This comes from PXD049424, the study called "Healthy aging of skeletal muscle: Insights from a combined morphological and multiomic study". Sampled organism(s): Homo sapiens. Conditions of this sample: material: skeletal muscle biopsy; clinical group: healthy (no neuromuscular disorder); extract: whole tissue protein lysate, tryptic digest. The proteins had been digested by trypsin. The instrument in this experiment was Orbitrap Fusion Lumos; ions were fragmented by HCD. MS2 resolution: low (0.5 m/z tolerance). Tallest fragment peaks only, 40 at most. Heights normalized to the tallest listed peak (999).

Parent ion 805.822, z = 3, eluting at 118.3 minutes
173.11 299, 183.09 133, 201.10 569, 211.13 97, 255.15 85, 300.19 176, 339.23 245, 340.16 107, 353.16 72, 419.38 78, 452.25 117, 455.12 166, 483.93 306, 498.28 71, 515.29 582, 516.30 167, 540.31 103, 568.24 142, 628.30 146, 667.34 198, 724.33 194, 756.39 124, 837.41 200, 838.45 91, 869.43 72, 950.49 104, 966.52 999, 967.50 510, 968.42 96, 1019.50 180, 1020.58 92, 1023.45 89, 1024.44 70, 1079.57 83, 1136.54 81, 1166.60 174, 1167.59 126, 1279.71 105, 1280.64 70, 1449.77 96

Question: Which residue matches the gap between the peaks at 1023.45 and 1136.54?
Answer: The gap comes to 113.09. The residue that fits is leucine or isoleucine (L/I), residue mass 113.08.

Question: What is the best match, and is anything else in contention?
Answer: SLVPLEDLVGIISLPLQIPTLGK 99%

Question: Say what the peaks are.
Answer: 966.52 y9 or b9, 515.29 y5, 201.10 b2, 483.93 y9++ or b9++, 173.11 a2, 300.19 b3, 1166.60 y11, 516.30 y5 iso1, 628.30 y6, 183.09 b2-H2O, 1167.59 y11 iso1, 756.39 y7, 1279.71 y12, 540.31 y10++, 1449.77 b14 or y14, 1023.45 b10, 1079.57 y10, 1136.54 b11, 869.43 y8, 498.28 y5-NH3, 1024.44 b10 iso1, 1280.64 y12 iso1

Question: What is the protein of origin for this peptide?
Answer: Ryanodine receptor 1 (RYR1, P21817), residues 2459 to 2481.